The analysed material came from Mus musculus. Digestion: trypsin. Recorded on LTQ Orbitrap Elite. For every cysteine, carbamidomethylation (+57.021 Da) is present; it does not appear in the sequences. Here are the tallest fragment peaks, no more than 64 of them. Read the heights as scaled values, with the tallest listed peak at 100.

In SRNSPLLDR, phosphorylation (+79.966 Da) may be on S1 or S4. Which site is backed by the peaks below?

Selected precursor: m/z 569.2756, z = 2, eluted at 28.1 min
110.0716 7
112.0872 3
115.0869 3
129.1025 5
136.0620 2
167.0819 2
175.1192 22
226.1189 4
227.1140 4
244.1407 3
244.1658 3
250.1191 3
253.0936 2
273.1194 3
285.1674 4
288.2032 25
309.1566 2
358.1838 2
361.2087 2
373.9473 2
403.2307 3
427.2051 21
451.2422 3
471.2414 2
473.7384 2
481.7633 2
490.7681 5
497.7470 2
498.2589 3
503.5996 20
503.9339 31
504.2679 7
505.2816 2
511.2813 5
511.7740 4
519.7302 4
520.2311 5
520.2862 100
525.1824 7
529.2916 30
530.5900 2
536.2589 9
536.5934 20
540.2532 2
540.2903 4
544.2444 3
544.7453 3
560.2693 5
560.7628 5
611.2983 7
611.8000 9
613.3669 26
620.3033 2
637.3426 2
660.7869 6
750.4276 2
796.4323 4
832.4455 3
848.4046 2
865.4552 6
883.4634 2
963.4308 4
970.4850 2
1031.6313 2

Looking at b2 at 244.1407 and b3 at 358.1838, the match is with S4, not with S1. S4 is the site: SRNS[+79.9663]PLLDR.

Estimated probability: 99%
Labelled peaks:
mz,ion
112.0872,imm R-NH3
175.1192,y1
227.1140,b2-NH3
244.1407,b2
273.1194,y2-NH3
358.1838,b3
403.2307,y3
427.2051,b4-H3PO4
520.2862,p-H3PO4++
525.1824,b4
560.2693,p-H2O++
560.7628,p-NH3++
613.3669,y5
637.3426,b6-H3PO4
750.4276,b7-H3PO4
796.4323,y7-H3PO4
848.4046,b7
865.4552,b8-H3PO4
963.4308,b8